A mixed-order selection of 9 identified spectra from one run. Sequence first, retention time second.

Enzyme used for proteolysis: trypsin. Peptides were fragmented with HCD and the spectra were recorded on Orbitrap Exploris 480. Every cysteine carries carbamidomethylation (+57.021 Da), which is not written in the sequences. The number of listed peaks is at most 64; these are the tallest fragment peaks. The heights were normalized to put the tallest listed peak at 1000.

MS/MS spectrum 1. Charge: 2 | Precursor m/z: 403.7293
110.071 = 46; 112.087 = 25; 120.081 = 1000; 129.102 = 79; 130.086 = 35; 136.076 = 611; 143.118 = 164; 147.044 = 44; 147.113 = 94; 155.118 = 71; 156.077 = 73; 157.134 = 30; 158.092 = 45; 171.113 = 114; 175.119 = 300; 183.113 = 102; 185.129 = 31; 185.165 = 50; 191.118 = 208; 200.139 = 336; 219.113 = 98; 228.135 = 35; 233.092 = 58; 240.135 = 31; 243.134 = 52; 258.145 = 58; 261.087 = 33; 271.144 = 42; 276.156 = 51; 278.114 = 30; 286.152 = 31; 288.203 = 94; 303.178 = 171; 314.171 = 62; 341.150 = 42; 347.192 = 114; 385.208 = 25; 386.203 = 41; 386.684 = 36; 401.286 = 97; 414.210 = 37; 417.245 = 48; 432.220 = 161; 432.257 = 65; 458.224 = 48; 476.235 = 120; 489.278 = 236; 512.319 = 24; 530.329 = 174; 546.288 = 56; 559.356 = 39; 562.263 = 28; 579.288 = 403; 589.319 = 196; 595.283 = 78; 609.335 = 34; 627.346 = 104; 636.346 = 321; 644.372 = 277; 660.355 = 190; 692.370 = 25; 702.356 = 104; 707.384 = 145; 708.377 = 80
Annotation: y1 +R = 175.119; y4 +SVA = 432.257; y5 +G = 489.278; y6 +F = 636.346; y7 +A = 707.384; b2 +VA = 171.113; y1-NH3 = 158.092; a2 = 143.118; int SVA-H2O = 240.135; int SVA = 258.145; imm. R-NH3 = 112.087; imm. F = 120.081
Suggested sequence: VAFGSVAR (confidence 0.99)
Eluted at 46.5 min

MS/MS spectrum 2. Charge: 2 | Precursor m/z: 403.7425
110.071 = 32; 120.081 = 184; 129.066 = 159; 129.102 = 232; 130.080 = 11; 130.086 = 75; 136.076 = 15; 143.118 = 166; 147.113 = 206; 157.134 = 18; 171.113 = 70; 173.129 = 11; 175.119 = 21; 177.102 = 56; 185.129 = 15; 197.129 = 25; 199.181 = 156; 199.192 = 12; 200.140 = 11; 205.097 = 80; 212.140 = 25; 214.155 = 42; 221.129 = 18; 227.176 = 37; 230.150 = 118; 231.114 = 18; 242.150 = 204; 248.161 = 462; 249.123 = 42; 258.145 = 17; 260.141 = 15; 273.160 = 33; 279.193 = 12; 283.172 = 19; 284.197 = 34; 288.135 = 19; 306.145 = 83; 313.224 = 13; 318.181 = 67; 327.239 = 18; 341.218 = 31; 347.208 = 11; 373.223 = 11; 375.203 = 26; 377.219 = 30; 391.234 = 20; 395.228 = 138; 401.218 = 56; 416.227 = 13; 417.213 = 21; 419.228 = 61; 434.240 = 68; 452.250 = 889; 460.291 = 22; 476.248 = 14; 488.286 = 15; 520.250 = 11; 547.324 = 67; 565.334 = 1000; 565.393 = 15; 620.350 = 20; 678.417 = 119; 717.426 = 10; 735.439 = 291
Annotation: y1 +K = 147.113; y2 +T = 248.161; y3 +F = 395.228; y4 +G = 452.250; y5 +I = 565.334; y5++ = 283.172; y6 +I = 678.417; y7 +G = 735.439; b2 +AG = 129.066; b3 +I = 242.150; y1-H2O = 129.102; y1-NH3 = 130.086; y2-H2O = 230.150; y3-H2O = 377.219; y4-H2O = 434.240; y5-H2O = 547.324; y7-H2O = 717.426; a3 = 214.155; int GI-CO = 143.118; int GI = 171.113; int GF-CO = 177.102; int II-CO = 199.181; int GF = 205.097; int FT-CO = 221.129; int II = 227.176; int FT-H2O = 231.114; int FT = 249.123; int GII = 284.197; int GFT-H2O = 288.135; int GFT = 306.145; int IGF = 318.181; int GIIG = 341.218; int IGFT = 419.228; imm. F = 120.081
Suggested sequence: AGIIGFTK (confidence 0.99)
Eluted at 54.7 min

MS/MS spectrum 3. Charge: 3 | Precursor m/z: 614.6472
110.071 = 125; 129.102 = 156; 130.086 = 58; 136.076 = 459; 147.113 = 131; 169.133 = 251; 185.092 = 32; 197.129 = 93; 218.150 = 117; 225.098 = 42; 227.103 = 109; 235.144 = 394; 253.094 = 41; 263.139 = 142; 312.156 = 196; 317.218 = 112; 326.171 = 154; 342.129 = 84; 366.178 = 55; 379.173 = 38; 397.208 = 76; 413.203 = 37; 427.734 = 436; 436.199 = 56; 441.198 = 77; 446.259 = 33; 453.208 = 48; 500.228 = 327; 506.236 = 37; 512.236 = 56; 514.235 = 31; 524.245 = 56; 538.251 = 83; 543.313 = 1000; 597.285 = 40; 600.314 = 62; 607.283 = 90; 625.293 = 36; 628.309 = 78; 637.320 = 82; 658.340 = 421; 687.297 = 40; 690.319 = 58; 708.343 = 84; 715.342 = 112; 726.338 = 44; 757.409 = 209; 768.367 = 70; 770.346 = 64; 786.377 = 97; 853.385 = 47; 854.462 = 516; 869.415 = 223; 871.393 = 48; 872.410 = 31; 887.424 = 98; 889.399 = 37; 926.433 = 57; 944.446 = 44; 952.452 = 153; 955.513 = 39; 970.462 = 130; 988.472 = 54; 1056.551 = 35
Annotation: y1 +K = 147.113; y2 +A = 218.150; y3 +V = 317.218; y4 +E = 446.259; y5 +P = 543.313; y6 +D = 658.340; y7 +V = 757.409; y8 +P = 854.462; y8++ = 427.734; y9 +T = 955.513; y10 +T = 1056.551; b2 +VY = 263.139; b5 +LDH = 628.309; b6 +S = 715.342; b7 +A = 786.377; b8 +T = 887.424; b9 +T = 988.472; y1-H2O = 129.102; y1-NH3 = 130.086; b7-H2O = 768.367; b8-H2O = 869.415; b9-H2O = 970.462; a2 = 235.144; a5 = 600.314; int PV-CO = 169.133; int PV = 197.129; int HS = 225.098; int PE = 227.103; int DH = 253.094; int PVD = 312.156; int PEV = 326.171; int DPE = 342.129; int LDH = 366.178; int PEVA = 397.208; int TPVD = 413.203; int VDPE = 441.198; int LDHS = 453.208; int PVDPE = 538.251; int PVDPEV = 637.320; imm. H = 110.071; imm. Y = 136.076
Suggested sequence: VYLDHSATTPVDPEVAK (confidence 0.99)
Eluted at 50.9 min

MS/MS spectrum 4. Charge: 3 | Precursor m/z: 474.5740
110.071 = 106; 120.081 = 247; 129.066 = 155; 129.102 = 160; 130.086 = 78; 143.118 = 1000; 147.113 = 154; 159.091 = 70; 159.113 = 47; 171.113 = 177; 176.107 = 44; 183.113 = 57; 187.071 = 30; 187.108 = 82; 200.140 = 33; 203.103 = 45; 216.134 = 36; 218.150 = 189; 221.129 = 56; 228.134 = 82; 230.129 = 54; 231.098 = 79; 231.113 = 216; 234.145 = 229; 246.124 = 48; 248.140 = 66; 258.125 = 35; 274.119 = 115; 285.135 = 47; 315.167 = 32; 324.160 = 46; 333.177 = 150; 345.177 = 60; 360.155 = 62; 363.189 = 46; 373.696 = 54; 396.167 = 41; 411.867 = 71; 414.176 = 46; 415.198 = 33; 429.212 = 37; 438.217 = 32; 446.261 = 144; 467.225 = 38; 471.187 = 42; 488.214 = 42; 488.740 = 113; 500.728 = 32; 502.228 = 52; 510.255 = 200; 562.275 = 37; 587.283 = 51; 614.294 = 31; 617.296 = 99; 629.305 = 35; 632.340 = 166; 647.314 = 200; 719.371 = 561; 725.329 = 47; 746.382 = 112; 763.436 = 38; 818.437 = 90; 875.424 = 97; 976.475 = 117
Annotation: y1 +K = 147.113; y2 +S = 234.145; y3 +E = 363.189; y4 +F = 510.255; y5 +H = 647.314; y5++ = 324.160; y6 +V = 746.382; y6++ = 373.696; y7 +E = 875.424; y7++ = 438.217; y8 +T = 976.475; y8++ = 488.740; y9++ +F = 562.275; b2 +GI = 171.113; y1-H2O = 129.102; y1-NH3 = 130.086; y2-H2O = 216.134; y3-H2O = 345.177; y5-H2O = 629.305; y10-H2O++ = 617.296; b4-NH3 = 429.212; a2 = 143.118; int TE-CO = 203.103; int TE = 231.098; int HF = 285.135; int HFE-H2O = 396.167; int HFE = 414.176; int TEVH = 467.225; imm. H = 110.071; imm. F = 120.081
Suggested sequence: GIQFTEVHFESK (confidence 0.99)
Eluted at 55.9 min

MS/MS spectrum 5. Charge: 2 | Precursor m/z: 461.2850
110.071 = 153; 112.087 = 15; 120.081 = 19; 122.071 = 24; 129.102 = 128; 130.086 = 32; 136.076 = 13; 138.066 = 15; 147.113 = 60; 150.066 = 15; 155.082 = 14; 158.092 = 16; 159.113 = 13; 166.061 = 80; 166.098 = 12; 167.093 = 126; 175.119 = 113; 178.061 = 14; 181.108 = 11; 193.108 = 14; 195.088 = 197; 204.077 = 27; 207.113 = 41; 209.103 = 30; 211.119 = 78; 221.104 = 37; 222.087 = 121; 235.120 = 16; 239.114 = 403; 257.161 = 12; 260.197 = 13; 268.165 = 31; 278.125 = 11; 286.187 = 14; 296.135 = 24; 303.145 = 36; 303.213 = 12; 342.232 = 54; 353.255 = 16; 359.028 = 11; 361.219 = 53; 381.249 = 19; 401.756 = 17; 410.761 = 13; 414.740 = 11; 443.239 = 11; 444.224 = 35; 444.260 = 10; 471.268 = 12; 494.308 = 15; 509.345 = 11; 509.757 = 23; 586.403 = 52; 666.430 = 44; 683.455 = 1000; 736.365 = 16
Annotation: y1 +R = 175.119; y2 +K = 303.213; y5 +GLI = 586.403; y6 +P = 683.455; y6++ = 342.232; y7++ +H = 410.761; b2 +TH = 239.114; y1-NH3 = 158.092; y2-NH3 = 286.187; y6-NH3 = 666.430; b2-H2O = 221.104; a2 = 211.119; int PG = 155.082; int HP = 235.120; int PGL = 268.165; int PGLI = 381.249; int PGLIK = 509.345; imm. H = 110.071; imm. R-NH3 = 112.087
Suggested sequence: THPGLIKR (confidence 0.99)
Eluted at 31.7 min

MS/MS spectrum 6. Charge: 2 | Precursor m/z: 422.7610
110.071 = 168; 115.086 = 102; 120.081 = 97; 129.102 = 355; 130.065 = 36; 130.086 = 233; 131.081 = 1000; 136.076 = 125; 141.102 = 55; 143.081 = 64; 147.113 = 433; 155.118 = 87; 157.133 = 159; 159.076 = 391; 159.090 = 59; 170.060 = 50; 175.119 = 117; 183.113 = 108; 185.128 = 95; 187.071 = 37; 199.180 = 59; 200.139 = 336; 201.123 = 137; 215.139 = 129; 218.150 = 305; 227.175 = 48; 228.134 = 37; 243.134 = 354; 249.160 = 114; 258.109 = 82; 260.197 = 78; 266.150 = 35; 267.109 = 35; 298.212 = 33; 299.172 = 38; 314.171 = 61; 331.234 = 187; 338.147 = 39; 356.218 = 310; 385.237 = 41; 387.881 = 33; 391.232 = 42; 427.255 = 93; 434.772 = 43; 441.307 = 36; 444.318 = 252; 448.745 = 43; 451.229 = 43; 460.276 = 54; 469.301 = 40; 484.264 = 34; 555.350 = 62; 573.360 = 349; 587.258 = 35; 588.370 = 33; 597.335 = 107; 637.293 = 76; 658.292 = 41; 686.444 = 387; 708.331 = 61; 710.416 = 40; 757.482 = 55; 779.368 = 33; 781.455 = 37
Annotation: y1 +K = 147.113; y2 +A = 218.150; y3 +I = 331.234; y4 +L = 444.318; y5 +E = 573.360; y6 +L = 686.444; y7 +A = 757.482; b2 +SA = 159.076; y1-H2O = 129.102; y1-NH3 = 130.086; y2-H2O = 200.139; y2-NH3 = 201.123; y5-H2O = 555.350; a2 = 131.081; int AL-CO = 157.133; int AL = 185.128; int LI-CO = 199.180; int LE-CO = 215.139; int LI = 227.175; int LE = 243.134; int LIA = 298.212; int ALE = 314.171; int LEL = 356.218; int ALEL = 427.255; int LELI = 469.301
Suggested sequence: SALELIAK (confidence 0.99)
Eluted at 55.6 min

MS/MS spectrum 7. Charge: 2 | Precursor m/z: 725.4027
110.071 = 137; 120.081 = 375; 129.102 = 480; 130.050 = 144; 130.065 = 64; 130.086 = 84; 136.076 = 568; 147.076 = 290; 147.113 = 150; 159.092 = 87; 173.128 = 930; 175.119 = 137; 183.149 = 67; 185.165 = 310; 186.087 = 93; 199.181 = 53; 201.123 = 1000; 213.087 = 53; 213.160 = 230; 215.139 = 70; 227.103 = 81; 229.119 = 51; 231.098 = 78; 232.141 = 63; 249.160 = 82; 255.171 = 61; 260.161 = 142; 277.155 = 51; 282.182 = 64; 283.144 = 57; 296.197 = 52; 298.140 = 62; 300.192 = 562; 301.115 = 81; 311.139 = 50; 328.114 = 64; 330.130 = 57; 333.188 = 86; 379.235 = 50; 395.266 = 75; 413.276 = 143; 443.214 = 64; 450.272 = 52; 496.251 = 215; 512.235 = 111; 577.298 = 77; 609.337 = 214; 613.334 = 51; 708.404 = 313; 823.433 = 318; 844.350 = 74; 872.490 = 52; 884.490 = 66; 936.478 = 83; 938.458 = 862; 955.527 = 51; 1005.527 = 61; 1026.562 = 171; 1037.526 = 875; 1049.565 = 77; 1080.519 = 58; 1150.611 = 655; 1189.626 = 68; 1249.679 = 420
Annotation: y1 +R = 175.119; y2 +G = 232.141; y3 +T = 333.188; y4 +Y = 496.251; y5 +L = 609.337; y6 +V = 708.404; y7 +D = 823.433; y8 +D = 938.458; y9 +V = 1037.526; y10 +L = 1150.611; y11 +V = 1249.679; b2 +TV = 201.123; b3 +V = 300.192; b4 +L = 413.276; b3-H2O = 282.182; b4-H2O = 395.266; a2 = 173.128; int VL-CO = 185.165; int VL = 213.160; int LY-CO = 249.160; int LY = 277.155; int VDD = 330.130; int LVDD = 443.214; imm. Y = 136.076
Suggested sequence: TVVLVDDVLYTGR (confidence 0.99)
Eluted at 65.9 min

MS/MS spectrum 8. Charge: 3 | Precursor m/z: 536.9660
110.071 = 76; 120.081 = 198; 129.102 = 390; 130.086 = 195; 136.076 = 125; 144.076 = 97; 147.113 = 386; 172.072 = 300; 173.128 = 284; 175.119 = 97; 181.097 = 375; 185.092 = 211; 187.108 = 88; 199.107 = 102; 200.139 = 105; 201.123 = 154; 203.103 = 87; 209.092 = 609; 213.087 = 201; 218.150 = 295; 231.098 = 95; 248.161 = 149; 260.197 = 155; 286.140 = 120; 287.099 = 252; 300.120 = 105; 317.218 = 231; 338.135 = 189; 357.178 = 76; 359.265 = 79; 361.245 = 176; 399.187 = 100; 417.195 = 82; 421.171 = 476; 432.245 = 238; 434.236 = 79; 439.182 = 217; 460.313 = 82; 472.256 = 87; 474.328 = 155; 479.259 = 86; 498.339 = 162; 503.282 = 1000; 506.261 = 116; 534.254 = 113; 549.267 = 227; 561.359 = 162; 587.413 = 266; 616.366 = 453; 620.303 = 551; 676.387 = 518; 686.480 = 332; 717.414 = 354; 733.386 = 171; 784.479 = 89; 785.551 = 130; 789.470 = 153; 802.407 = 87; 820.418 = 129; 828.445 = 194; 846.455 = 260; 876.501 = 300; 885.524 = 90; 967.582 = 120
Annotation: y1 +K = 147.113; y2 +L = 260.197; y3 +V = 359.265; y4 +T = 460.313; y5 +T = 561.359; y6 +D = 676.387; y7 +L = 789.470; y8 +S = 876.501; b2 +KA = 200.139; b4 +YA = 434.236; b5 +D = 549.267; b6 +A = 620.303; b7 +L = 733.386; b8 +S = 820.418; y1-H2O = 129.102; y1-NH3 = 130.086; b8-H2O = 802.407; int SLDT = 417.195; int AYAD = 421.171; imm. Y = 136.076
Suggested sequence: KAYADALSLDTTVLK (confidence 0.99)
Eluted at 59.2 min

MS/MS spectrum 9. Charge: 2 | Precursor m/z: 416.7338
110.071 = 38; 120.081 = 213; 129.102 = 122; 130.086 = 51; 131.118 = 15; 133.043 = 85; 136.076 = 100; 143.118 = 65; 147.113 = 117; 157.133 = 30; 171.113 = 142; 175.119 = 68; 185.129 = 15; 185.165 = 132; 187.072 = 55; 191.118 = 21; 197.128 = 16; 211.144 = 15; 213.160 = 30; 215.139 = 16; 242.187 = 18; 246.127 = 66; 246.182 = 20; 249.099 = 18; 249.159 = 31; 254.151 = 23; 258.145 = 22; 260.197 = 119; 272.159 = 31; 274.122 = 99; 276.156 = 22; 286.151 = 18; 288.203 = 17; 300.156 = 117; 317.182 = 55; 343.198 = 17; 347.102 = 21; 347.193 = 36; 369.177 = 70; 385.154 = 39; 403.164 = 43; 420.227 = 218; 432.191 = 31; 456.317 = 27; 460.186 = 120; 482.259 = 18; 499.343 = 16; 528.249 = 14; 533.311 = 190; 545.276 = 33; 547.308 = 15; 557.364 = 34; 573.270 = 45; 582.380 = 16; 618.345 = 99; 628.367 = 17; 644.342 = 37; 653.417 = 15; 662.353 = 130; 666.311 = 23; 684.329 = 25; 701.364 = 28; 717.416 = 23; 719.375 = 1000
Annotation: y1 +K = 147.113; y2 +L = 260.197; y3 +C = 420.227; y4 +L = 533.311; y5 +E = 662.353; y6 +G = 719.375; b2 +IG = 171.113; b3 +E = 300.156; b5 +LC = 573.270; y1-H2O = 129.102; y1-NH3 = 130.086; y2-H2O = 242.187; y5-H2O = 644.342; y6-H2O = 701.364; a2 = 143.118; a3 = 272.159; a5 = 545.276; int GE = 187.072; int LC-CO = 246.127; int LC = 274.122; int ELC-H2O = 385.154; int ELC = 403.164; int GELC = 460.186; imm. C(cam) = 133.043
Suggested sequence: IGELCLK (confidence 0.98)
Eluted at 51.7 min